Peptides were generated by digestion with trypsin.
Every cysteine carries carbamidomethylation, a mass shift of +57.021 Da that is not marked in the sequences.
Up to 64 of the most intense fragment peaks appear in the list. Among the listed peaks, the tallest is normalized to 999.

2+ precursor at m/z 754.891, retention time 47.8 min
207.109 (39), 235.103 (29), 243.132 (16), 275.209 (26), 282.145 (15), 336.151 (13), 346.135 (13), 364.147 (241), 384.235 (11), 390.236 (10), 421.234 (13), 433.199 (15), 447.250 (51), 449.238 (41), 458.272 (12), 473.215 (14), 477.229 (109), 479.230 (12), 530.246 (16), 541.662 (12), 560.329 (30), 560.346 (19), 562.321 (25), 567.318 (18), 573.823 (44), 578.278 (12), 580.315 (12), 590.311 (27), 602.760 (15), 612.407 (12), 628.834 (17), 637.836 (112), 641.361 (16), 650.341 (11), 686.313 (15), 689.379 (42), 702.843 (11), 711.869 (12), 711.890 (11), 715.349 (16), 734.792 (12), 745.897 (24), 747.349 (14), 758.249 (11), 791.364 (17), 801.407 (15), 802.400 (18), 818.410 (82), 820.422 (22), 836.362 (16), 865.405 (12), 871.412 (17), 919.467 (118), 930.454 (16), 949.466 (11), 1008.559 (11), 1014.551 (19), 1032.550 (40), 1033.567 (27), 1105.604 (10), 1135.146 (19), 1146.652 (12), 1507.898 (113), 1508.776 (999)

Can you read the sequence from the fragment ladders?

With m/z 754.891 and charge 2+, the precursor has a neutral mass of 1507.767 Da.

Beginning at water plus a proton (19.018), read the y ions from the C-terminus:
y2 275.209: +256.191 = tentatively K + K
y3 390.236: +115.027 = D
y4 447.250: +57.014 = G
y5 560.346: +113.096 = L/I
y6 689.379: +129.033 = E
y7 818.410: +129.031 = E
y8 919.467: +101.057 = T
y9 1032.550: +113.083 = L/I
How far from the last y ion to MH+? 476.22 = a gap that this step does not resolve

b ions read from the N-terminal end; the starting point is a proton (1.007):
b2 235.103: +234.096 = a gap, perhaps A + Y, or F + S, or H + P
b3 364.147: +129.044 = E
b4 477.229: +113.082 = L/I
b5 590.311: +113.082 = L/I

Combined: <gap 234.096>ELLTEELGD<gap 256.191>. These steps give only the mass of each gap. Any L could be I.

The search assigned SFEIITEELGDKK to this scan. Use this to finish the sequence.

234.096: SF, 234.100 by calculation
256.191: KK, 256.190 by calculation
The peptide's calculated mass is 1507.777 Da.

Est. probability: 99%
Peaks accounted for:
- y2, 275.209
- y3, 390.236
- y4, 447.250
- y5, 560.346
- y6, 689.379
- y7, 818.410
- y8, 919.467
- y9, 1032.550
- y11 2+, 637.836
- b2, 235.103
- b3, 364.147
- b4, 477.229
- b5, 590.311
- b7, 820.422
- b8, 949.466
- y7-NH3, 801.407
- y9-H2O, 1014.551
- y11-H2O 2+, 628.834
- b3-H2O, 346.135
- b7-H2O, 802.400
- a2, 207.109
- a3, 336.151
- a4, 449.238
- a5, 562.321
- p-H2O 2+, 745.897
- p, 1508.776